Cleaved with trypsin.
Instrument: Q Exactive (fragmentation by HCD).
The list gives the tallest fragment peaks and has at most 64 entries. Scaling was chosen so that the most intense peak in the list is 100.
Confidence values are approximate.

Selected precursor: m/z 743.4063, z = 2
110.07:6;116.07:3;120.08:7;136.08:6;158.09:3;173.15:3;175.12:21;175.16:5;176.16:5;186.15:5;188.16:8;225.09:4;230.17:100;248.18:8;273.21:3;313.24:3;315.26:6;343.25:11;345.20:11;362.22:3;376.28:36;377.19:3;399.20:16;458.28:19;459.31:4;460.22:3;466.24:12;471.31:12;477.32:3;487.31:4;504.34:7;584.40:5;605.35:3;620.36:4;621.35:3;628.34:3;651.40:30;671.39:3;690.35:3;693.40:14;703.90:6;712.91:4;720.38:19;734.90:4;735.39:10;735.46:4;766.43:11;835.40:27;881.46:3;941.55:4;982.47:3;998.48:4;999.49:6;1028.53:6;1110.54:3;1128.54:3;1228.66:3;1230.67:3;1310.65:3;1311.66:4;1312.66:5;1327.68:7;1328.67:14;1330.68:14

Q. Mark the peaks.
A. {"376.28": "y1 +K[+229.1629]", "504.34": "y2 +Q", "651.40": "y3 +F", "766.43": "y4 +D", "881.46": "y5 +D", "1028.53": "y6 +F", "458.28": "b1 +[+229.1629]-K[+100.0160]", "605.35": "b2 +F", "720.38": "b3 +D", "835.40": "b4 +D", "982.47": "b5 +F", "1110.54": "b6 +Q", "487.31": "y2-NH3", "120.08": "imm. F", "230.17": "intact tag"}

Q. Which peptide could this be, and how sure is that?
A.
1. [+229.1629]-K[+100.0160]FDDFQK[+229.1629] (0.90)

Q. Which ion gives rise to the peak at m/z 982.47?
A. The ion b5 gives the peak at m/z 982.47; it corresponds to the first 5 residues (KFDDF), charge 1+.

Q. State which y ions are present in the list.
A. y1, y2, y3, y4, y5 and y6.